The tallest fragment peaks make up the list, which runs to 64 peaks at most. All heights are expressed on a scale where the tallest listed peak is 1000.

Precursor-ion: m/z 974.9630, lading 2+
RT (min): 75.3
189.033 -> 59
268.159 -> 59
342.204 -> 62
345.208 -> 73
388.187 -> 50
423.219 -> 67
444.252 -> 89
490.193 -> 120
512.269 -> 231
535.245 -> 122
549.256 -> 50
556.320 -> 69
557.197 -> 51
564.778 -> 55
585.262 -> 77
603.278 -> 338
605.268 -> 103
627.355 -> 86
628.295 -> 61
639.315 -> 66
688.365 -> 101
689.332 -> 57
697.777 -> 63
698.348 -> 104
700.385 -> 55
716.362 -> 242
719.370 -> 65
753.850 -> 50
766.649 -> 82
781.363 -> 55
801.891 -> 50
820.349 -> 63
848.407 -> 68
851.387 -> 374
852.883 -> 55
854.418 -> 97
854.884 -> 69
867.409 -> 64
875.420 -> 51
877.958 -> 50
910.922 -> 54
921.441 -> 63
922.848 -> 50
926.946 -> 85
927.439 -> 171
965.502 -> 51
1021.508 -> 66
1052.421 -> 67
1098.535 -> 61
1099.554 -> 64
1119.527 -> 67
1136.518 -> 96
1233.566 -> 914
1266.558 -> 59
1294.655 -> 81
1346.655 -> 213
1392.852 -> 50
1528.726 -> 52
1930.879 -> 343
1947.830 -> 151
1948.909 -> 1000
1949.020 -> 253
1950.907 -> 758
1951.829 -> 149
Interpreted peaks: {"int DLI": 342.204, "int PDYN": 490.193, "b5-H2O": 585.262, "b5": 603.278, "y5": 639.315, "a6": 688.365, "b6-H2O": 698.348, "b6": 716.362, "y13^2": 753.850, "y7": 851.387, "y9": 1021.508, "b10": 1098.535, "y10": 1136.518, "y11": 1233.566, "y12": 1346.655}
Candidates: {"TDLIC[Carbamidomethyl]LPDGLPDYNNTK": 0.90}
Elemental formula: C84H133N21O30S | Calculated monoisotopic mass: 1947.9248 Da | Precursor mass error: -6.8 ppm | Matched intensity: 33% | Backbone bonds with an ion: 7 of 16 | Protein: Transglutaminase-like domain-containing protein (LOC116057795, A0A8C9YM72) | Location: 294-310 | Order not shown by the fragments: T1-I4, G9-L10, P11-D12, Y13-K17

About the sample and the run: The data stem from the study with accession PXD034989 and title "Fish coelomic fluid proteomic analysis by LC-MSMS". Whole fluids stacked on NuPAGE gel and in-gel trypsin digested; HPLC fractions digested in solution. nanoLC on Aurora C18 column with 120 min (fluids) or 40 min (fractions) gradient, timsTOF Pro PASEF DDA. The digest was prepared with trypsin. The mass spectrometer was timsTOF Pro.